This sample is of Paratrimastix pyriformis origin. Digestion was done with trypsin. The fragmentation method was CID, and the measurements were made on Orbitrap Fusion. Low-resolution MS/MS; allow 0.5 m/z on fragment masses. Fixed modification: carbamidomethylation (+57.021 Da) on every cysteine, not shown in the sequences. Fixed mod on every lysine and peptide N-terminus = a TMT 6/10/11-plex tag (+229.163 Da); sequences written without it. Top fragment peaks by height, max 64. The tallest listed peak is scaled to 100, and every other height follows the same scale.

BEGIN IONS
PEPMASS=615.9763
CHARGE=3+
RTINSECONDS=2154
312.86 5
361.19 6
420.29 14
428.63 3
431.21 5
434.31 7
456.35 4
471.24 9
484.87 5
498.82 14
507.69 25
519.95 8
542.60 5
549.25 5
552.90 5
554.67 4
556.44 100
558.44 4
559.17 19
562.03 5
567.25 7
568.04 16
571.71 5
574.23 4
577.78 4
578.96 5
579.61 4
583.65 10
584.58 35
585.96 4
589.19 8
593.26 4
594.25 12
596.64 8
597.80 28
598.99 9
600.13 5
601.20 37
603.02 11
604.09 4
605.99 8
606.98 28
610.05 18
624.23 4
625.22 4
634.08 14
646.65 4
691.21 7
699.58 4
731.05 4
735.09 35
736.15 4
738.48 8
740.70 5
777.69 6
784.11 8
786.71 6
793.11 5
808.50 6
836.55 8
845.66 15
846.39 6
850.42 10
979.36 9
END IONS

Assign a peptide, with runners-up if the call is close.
{"SRPAPEEDTPSTSSR": "99%"}

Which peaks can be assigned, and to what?
556.44 b8++, 735.09 y7, 606.98 b9++, 597.80 b9-H2O++, 610.05 prec-H2O+++, 634.08 y6, 498.82 b7++, 594.25 y11-H2O++, 603.02 y11++, 850.42 y8 or b6-NH3, 979.36 y9, 738.48 b5, 836.55 b14++, 736.15 y7 iso1, 554.67 y10++

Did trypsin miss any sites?
No, none.